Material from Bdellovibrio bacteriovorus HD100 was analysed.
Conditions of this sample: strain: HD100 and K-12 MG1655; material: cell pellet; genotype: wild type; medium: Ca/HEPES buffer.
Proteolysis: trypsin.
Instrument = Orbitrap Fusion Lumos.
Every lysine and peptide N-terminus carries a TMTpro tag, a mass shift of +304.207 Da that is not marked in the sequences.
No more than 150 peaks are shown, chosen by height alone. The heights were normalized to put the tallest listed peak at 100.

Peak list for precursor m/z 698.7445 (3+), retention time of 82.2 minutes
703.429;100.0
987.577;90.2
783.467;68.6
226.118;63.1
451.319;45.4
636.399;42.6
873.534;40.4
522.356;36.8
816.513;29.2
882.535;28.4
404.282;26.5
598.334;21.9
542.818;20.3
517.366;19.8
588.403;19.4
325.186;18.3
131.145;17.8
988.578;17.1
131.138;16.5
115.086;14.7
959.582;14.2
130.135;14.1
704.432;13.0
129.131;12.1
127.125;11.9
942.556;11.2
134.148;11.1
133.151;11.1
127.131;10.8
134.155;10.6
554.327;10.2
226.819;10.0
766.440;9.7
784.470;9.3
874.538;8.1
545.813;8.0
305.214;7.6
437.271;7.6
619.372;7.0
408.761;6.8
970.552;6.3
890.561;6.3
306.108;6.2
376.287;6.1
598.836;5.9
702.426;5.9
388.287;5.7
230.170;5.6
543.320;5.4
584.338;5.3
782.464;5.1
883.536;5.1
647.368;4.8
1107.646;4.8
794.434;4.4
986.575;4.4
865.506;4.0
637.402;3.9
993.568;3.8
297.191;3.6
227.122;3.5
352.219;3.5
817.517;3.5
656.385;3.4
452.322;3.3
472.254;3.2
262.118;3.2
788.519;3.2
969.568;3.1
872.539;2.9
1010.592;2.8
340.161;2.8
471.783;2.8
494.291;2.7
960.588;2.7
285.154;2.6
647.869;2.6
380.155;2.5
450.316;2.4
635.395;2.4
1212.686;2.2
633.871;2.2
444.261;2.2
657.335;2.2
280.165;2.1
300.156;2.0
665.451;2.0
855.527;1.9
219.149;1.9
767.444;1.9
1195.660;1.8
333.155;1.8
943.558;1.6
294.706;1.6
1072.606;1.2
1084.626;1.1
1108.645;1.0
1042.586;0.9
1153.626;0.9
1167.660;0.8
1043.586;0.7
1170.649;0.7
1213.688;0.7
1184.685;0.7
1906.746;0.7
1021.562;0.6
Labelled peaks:
mz,ion
703.43,b4
987.58,b7
783.47,y4
226.12,internal PQ
451.32,y1
636.40,y3
873.53,b6
522.36,y2
816.51,b5
882.54,y5
404.28,b1
517.37,b2
588.40,b3
325.19,internal PQV
131.15,reporter ion
988.58,b7 M+1
131.14,reporter ion
959.58,a7
130.14,reporter ion
704.43,b4 M+1
129.13,reporter ion
127.13,reporter ion
134.15,reporter ion
133.15,reporter ion
127.13,reporter ion
134.16,reporter ion
554.33,y7++
766.44,y4-NH3
784.47,y4 M+1
874.54,b6 M+1
545.81,y7-NH3++
305.21,cleaved tag
619.37,y3-NH3
970.55,b7-NH3
376.29,a1
883.54,y5 M+1
1107.65,y7
865.51,y5-NH3
637.40,y3 M+1
993.57,y6-NH3
227.12,internal PQ M+1
817.52,b5 M+1
452.32,y1 M+1
472.25,internal PQVF
262.12,internal FN
788.52,a5
969.57,b7-H2O
1010.59,y6
340.16,internal NPQ
960.59,a7 M+1
285.15,internal IGN
1212.69,b9
657.34,internal PQVFNA
300.16,internal LAD
855.53,b6-H2O
767.44,y4-NH3 M+1
1195.66,b9-NH3
333.16,internal FNA
1084.63,b8
1108.65,y7 M+1
1213.69,b9 M+1
Match: VLADIGNPQVFNAK
Confidence: 99%
Molecular formula: C83[13C]14H158N20[15N]4O26
Theoretical neutral mass: 2093.2130 Da
Share of listed intensity explained: 82%
Bond coverage: 13 of 13
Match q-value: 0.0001
Protein: Lipoprotein (Bd3070, Q6MIS8)
Residues: 46-59
Taxon: Bdellovibrio bacteriovorus